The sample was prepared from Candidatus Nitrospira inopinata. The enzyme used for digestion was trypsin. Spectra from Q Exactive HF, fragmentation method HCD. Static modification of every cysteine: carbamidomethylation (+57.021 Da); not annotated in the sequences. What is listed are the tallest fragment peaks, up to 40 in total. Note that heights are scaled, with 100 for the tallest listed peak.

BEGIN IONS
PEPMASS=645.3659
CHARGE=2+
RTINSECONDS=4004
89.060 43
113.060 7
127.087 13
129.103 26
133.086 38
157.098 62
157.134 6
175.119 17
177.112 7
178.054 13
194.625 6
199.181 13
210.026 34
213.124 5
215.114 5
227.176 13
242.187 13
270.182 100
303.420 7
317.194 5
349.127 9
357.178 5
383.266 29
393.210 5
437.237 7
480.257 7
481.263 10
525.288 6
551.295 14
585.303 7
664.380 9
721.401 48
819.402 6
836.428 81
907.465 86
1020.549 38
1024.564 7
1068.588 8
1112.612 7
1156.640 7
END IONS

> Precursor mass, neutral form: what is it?
The calculation (m/z − 1.00728) × 2 returns 1288.717 Da.

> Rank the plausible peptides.
[+43.0058]-LILADGLAYAAR
Assignment confidence: 0.90

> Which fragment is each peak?
a1 129.103
b1 157.098
y1 175.119
int IL-CO 199.181
int IL 227.176
a2 242.187
b2 270.182
y3 317.194
int LADG 357.178
b3 383.266
y4 480.257
y5 551.295
y6 664.380
y7 721.401
y8-NH3 819.402
y8 836.428
y9 907.465
y10 1020.549

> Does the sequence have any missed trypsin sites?
There are none.